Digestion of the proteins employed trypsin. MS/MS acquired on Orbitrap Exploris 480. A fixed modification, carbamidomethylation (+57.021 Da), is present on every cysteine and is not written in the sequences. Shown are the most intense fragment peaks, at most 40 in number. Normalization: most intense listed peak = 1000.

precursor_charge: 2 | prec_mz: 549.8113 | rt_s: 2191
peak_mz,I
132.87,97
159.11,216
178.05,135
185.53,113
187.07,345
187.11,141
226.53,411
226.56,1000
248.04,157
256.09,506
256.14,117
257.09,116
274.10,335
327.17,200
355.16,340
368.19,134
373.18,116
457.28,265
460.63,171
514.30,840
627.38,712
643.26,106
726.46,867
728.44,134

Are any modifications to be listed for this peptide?
No reportable modification.

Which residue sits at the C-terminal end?
Lysine, K.

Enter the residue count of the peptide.
The peptide has 12 residues.

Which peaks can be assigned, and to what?
457.28 = y5; 514.30 = y6; 627.38 = y7; 726.46 = y8; 187.07 = b2; 274.10 = b3; 373.18 = b4; 256.09 = b3-H2O; 355.16 = b4-H2O; 159.11 = int(SV-CO); 187.11 = int(SV)

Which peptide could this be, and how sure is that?
ADSVVIGGPGVK
Certainty: almost certain, 99%

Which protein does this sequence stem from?
Serine protease, subtilisin family (SAMN02745226_01890, A0A1M7TDR3), residues 367 to 378.

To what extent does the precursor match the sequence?
The error is 0.0 ppm, given a calculated m/z of 549.8113.

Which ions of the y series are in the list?
y5, y6, y7 and y8.

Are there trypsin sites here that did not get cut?
Zero missed sites.